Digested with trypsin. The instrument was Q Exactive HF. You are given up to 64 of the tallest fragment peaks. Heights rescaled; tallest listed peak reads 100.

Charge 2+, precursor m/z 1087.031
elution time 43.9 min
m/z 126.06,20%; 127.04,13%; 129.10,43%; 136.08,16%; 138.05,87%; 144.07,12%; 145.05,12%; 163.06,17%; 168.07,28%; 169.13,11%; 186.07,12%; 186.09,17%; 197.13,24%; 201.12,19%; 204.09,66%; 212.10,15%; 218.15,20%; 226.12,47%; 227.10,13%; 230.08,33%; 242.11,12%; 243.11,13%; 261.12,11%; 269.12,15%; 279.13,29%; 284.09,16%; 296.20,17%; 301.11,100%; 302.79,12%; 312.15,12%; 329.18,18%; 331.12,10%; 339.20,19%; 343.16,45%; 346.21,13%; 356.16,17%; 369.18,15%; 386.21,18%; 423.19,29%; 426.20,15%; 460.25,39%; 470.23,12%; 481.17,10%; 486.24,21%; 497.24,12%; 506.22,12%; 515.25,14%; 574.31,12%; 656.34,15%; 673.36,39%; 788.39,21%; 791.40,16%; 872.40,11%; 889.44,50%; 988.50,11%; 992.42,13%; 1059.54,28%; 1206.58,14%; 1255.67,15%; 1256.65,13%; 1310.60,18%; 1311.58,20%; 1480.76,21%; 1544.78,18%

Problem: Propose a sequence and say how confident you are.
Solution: ANDLTNPQLM[Oxidation]AVTDNVNQAK
Certainty: near certain

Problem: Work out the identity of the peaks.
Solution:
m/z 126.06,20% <?>; 127.04,13% <?>; 129.10,43% <y1-H2O>; 136.08,16% <?>; 138.05,87% <?>; 144.07,12% <?>; 145.05,12% <?>; 163.06,17% <?>; 168.07,28% <?>; 169.13,11% <?>; 186.07,12% <?>; 186.09,17% <b2>; 197.13,24% <?>; 201.12,19% <y2-NH3>; 204.09,66% <?>; 212.10,15% <?>; 218.15,20% <y2>; 226.12,47% <?>; 227.10,13% <?>; 230.08,33% <?>; 242.11,12% <?>; 243.11,13% <?>; 261.12,11% <?>; 269.12,15% <?>; 279.13,29% <?>; 284.09,16% <b3-NH3>; 296.20,17% <?>; 301.11,100% <b3>; 302.79,12% <?>; 312.15,12% <?>; 329.18,18% <y3-NH3>; 331.12,10% <TDN internal>; 339.20,19% <PQL internal>; 343.16,45% <NDL internal>; 346.21,13% <y3>; 356.16,17% <?>; 369.18,15% <?>; 386.21,18% <?>; 423.19,29% <?>; 426.20,15% <?>; 460.25,39% <y4>; 470.23,12% <?>; 481.17,10% <?>; 486.24,21% <PQLM[Oxidation] internal>; 497.24,12% <b5-H2O>; 506.22,12% <?>; 515.25,14% <b5>; 574.31,12% <?>; 656.34,15% <y6-NH3>; 673.36,39% <y6>; 788.39,21% <y7>; 791.40,16% <?>; 872.40,11% <y8-NH3>; 889.44,50% <y8>; 988.50,11% <y9>; 992.42,13% <?>; 1059.54,28% <y10>; 1206.58,14% <y11>; 1255.67,15% <y12-CH4SO>; 1256.65,13% <?>; 1310.60,18% <?>; 1311.58,20% <?>; 1480.76,21% <?>; 1544.78,18% <y14>